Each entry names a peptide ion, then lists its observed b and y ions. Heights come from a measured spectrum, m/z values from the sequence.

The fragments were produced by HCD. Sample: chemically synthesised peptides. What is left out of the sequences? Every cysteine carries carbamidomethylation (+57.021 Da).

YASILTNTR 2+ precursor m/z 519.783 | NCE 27
175.119  3 <y_1>
235.108  41 <b_2>
276.167  3 <y_2>
302.674  2 <y_5²⁺>
322.140  16 <b_3>
359.216  1 <y_6²⁺>
390.210  9 <y_3>
402.732  1 <y_7²⁺>
435.224  3 <b_4>
491.257  35 <y_4>
548.308  1 <b_5>
604.341  68 <y_5>
717.425  19 <y_6>
804.457  100 <y_7>
875.495  20 <y_8>

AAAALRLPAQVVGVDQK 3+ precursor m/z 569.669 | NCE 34
143.081  85 <b_2>
147.113  18 <y_1>
214.119  41 <b_3>
275.171  54 <y_2>
277.674  1 <b_6²⁺>
285.156  13 <b_4>
323.182  6 <y_6²⁺>
382.742  7 <b_8²⁺>
390.198  35 <y_3>
398.240  3 <b_5>
418.261  4 <b_9²⁺>
482.290  17 <b_10²⁺>
489.267  15 <y_4>
520.790  1 <y_10²⁺>
531.825  6 <b_11²⁺>
546.288  100 <y_5>
554.341  13 <b_6>
577.332  1 <y_11²⁺>
645.357  74 <y_6>
655.383  12 <y_12²⁺>
667.425  17 <b_7>
711.925  32 <y_13²⁺>
744.425  34 <y_7>
747.444  48 <y_14²⁺>
764.478  6 <b_8>
782.962  85 <y_15²⁺>
818.481  9 <y_16²⁺>
835.515  31 <b_9>
872.484  5 <y_8>
943.521  4 <y_9>
963.573  43 <b_10>
1040.573  6 <y_10>
1062.642  10 <b_11>
1153.658  1 <y_11>
1218.732  1 <b_13>

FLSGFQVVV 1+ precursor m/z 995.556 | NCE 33
217.155  28 <y_2>
261.160  96 <b_2>
348.192  32 <b_3>
405.213  73 <b_4>
552.282  72 <b_5>
680.340  100 <b_6>
779.409  66 <b_7>

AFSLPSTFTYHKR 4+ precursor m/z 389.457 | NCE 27
175.119  100 <y_1>
219.113  85 <b_2>
303.214  23 <y_2>
306.145  32 <b_3>
352.696  27 <y_5²⁺>
379.533  23 <y_9³⁺>
426.230  41 <y_6²⁺>
440.273  30 <y_3>
476.754  45 <y_7²⁺>
520.270  39 <y_8²⁺>
568.796  44 <y_9²⁺>
603.336  33 <y_4>
704.384  45 <y_5>
851.452  27 <y_6>

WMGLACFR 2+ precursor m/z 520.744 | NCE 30
175.119  5 <y_1>
322.187  3 <y_2>
375.149  5 <b_3>
482.218  5 <y_3>
553.255  20 <y_4>
666.339  13 <y_5>
723.361  100 <y_6>
854.401  36 <y_7>

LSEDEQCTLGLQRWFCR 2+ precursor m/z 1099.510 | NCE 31
175.119  12 <y_1>
335.150  4 <y_2>
445.193  2 <b_4>
482.218  6 <y_3>
574.235  1 <b_5>
618.327  1 <y_9²⁺>
668.297  8 <y_4>
668.851  2 <y_10²⁺>
702.294  2 <b_6>
748.866  3 <y_11²⁺>
812.895  25 <y_12²⁺>
824.398  1 <y_5>
877.417  100 <y_13²⁺>
934.930  20 <y_14²⁺>
999.451  3 <y_15²⁺>
1042.968  2 <y_16²⁺>
1530.722  3 <b_13>
1863.869  1 <b_15>

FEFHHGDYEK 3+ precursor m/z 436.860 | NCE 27
147.113  35 <y_1>
276.155  7 <y_2>
277.118  39 <b_2>
281.126  1 <b_4²⁺>
349.656  3 <b_5²⁺>
374.667  30 <y_6²⁺>
378.167  1 <b_6²⁺>
424.187  1 <b_3>
435.680  11 <b_7²⁺>
439.219  25 <y_3>
443.196  68 <y_7²⁺>
516.730  100 <y_8²⁺>
554.246  6 <y_4>
561.246  3 <b_4>
581.252  70 <y_9²⁺>
611.267  34 <y_5>
698.305  1 <b_5>
748.326  56 <y_6>
755.326  1 <b_6>
870.353  3 <b_7>
885.385  4 <y_7>
1032.453  1 <y_8>
1033.416  2 <b_8>

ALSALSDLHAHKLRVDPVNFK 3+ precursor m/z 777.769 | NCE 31
147.113  30 <y_1>
185.128  54 <b_2>
254.150  40 <y_4²⁺>
272.160  45 <b_3>
294.181  21 <y_2>
343.198  27 <b_4>
408.224  22 <y_3>
456.282  4 <b_5>
507.293  3 <y_4>
604.345  100 <y_5>
608.364  4 <y_10²⁺>
658.341  4 <b_7>
676.893  10 <y_11²⁺>
712.412  14 <y_12²⁺>
719.372  4 <y_6>
757.434  4 <b_14²⁺>
780.942  27 <y_13²⁺>
837.484  29 <y_14²⁺>
864.481  24 <b_16²⁺>
894.997  15 <y_15²⁺>
908.484  4 <b_9>
938.513  68 <y_16²⁺>
974.542  5 <y_8>
979.521  6 <b_10>
995.055  37 <y_17²⁺>
1019.563  15 <b_19²⁺>
1030.574  23 <y_18²⁺>
1074.090  58 <y_19²⁺>
1087.626  6 <y_9>
1215.721  6 <y_10>
1352.780  9 <y_11>
1423.817  9 <y_12>

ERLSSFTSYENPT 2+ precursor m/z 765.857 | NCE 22
217.118  100 <y_2>
286.151  2 <b_2>
331.161  20 <y_3>
399.235  1 <b_3>
460.204  4 <y_4>
486.267  2 <b_4>
536.259  1 <b_9²⁺>
573.299  2 <b_5>
600.780  6 <b_10²⁺>
623.267  4 <y_5>
657.802  16 <b_11²⁺>
706.328  7 <b_12²⁺>
710.299  5 <y_6>
720.367  6 <b_6>
811.347  3 <y_7>
821.415  8 <b_7>
908.447  7 <b_8>
958.415  1 <y_8>
1045.447  1 <y_9>
1071.510  9 <b_9>
1132.479  1 <y_10>
1200.553  19 <b_10>
1245.563  1 <y_11>
1314.596  58 <b_11>

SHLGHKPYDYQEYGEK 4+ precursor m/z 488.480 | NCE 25
147.113  14 <y_1>
225.098  27 <b_2>
248.624  14 <y_4²⁺>
266.635  5 <b_5²⁺>
276.155  5 <y_2>
330.682  8 <b_6²⁺>
333.177  62 <y_3>
338.182  9 <b_3>
345.838  19 <b_9³⁺>
377.174  4 <y_6²⁺>
395.204  1 <b_4>
400.193  21 <b_10³⁺>
442.879  36 <b_11³⁺>
458.706  4 <y_7²⁺>
460.741  10 <b_8²⁺>
485.893  16 <b_12³⁺>
496.240  100 <y_4>
518.254  49 <b_9²⁺>
532.263  5 <b_5>
576.274  2 <y_14³⁺>
599.786  61 <b_10²⁺>
621.960  1 <y_15³⁺>
625.283  99 <y_5>
646.278  5 <y_10²⁺>
660.358  4 <b_6>
663.815  44 <b_11²⁺>
728.336  37 <b_12²⁺>
753.341  13 <y_6>
916.405  1 <y_7>
1035.501  1 <b_9>